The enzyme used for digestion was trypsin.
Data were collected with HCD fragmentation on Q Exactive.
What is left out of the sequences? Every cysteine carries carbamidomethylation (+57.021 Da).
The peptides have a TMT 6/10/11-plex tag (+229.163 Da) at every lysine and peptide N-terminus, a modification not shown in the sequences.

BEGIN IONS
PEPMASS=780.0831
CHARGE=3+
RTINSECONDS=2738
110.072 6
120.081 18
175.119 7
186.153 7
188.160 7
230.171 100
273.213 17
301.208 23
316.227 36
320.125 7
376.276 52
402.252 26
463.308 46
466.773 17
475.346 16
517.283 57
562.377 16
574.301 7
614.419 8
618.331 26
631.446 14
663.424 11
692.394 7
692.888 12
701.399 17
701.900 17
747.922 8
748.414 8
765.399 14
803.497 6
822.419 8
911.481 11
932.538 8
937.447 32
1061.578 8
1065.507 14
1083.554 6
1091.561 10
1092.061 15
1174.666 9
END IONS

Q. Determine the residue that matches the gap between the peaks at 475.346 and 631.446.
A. With a residue mass of 156.101, arginine (R) matches the gap of 156.100.

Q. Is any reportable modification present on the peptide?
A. Negative.

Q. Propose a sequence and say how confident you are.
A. {"TWTFGDQVLEEGDRVK": "90%"}

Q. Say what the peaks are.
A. 120.081 -> immonium F, 230.171 -> whole tag, 316.227 -> y3++, 320.125 -> int FGD, 376.276 -> y1, 402.252 -> y5++, 466.773 -> y6++, 475.346 -> y2, 614.419 -> y3-NH3, 631.446 -> y3, 692.394 -> y10-H2O++, 692.888 -> y10-NH3++, 701.399 -> y10++, 701.900 -> y10++ iso1, 803.497 -> y5, 911.481 -> y14++, 932.538 -> y6, 1061.578 -> y7, 1174.666 -> y8